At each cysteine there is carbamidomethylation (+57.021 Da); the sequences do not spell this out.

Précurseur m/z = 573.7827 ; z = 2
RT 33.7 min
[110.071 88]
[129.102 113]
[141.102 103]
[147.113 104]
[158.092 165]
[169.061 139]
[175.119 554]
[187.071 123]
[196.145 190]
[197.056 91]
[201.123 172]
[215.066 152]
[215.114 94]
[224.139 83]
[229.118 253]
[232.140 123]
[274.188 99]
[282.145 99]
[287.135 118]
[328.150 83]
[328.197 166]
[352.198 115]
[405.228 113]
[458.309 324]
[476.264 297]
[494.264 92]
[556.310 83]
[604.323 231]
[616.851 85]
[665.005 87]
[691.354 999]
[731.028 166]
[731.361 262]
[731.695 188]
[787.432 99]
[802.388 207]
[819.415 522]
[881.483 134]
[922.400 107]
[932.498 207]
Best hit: (ac)-GDLQSQAMVR (confidence 99%)
Formula: C46H79N15O17S; Calculated mass: 1145.5499 Da; Precursor error: +0.8 ppm; Share of listed intensity explained: 59%; Bonds covered: 8 of 9; Source protein: Collagen alpha-1(XIV) chain (COL14A1, Q05707); Residues: 1608-1617; Protein's organism: Homo sapiens; Residues whose order the peaks leave open: G1-D2
Fragment assignments:
m/z 158.09: y1-NH3
m/z 175.12: y1
m/z 187.07: a2
m/z 197.06: b2-H2O
m/z 201.12: internal DL-CO
m/z 215.07: b2
m/z 229.12: internal DL
m/z 274.19: y2
m/z 287.14: internal SQA
m/z 328.15: b3
m/z 405.23: y3
m/z 476.26: y4
m/z 604.32: y5
m/z 691.35: y6
m/z 802.39: y7-NH3
m/z 819.42: y7
m/z 932.50: y8

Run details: Species: Homo sapiens. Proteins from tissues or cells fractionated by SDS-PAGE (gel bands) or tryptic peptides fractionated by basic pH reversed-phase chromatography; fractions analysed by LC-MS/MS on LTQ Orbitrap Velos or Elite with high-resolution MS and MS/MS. Conditions of this sample: clinical group: histologically normal; time: adult; material: testis; extract: SDS-PAGE gel protein fractionation; method: gel fractionation, LTQ Orbitrap Elite; fraction: 05. Digestion enzyme: trypsin. Acquired with HCD fragmentation.